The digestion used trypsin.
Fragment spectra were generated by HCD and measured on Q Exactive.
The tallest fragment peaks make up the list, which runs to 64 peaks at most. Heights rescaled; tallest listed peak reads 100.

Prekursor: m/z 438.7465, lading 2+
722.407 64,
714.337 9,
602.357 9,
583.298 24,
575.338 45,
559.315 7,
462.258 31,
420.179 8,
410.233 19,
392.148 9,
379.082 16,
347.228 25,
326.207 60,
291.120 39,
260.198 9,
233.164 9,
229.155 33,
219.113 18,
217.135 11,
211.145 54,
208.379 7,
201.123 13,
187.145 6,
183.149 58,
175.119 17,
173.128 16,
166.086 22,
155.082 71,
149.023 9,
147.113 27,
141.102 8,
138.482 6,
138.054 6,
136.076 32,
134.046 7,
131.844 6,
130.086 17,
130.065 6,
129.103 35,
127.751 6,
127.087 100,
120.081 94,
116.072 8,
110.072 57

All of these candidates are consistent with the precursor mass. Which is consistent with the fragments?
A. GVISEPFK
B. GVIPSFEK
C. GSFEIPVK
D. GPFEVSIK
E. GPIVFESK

(D)

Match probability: 0.99
Peak identities: [(147.11, "y1"), (260.20, "y2"), (347.23, "y3"), (575.34, "y5"), (722.41, "y6"), (410.23, "y7++"), (155.08, "b2"), (129.10, "y1-H2O"), (130.09, "y1-NH3"), (127.09, "a2"), (173.13, "internal-SI-CO"), (201.12, "internal-SI"), (120.08, "imm F")]